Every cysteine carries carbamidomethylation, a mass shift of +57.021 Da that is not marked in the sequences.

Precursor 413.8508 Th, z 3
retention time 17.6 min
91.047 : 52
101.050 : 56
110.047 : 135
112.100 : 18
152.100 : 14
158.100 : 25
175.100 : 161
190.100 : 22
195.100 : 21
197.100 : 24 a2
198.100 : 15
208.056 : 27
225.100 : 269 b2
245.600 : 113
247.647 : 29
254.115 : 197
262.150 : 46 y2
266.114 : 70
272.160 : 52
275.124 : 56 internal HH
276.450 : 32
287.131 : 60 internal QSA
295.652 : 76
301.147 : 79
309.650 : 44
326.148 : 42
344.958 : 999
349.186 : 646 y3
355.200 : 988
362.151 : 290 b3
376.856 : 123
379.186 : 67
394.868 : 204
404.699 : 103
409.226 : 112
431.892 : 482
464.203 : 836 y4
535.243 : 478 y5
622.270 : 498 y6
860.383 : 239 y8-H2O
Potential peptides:
- SHHQQSADSSR (0.99)
Elemental formula: C47H74N20O20; Intensity explained: 44%; Bonds covered: 7 of 10; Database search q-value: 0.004; Taxon: Homo sapiens; Observed mass: 1238.531 Da

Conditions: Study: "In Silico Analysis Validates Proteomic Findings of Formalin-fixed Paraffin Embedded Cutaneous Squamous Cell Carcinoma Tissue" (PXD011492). The sample analysed here came from Homo sapiens. Digested with trypsin. Instrument of acquisition: LTQ Orbitrap.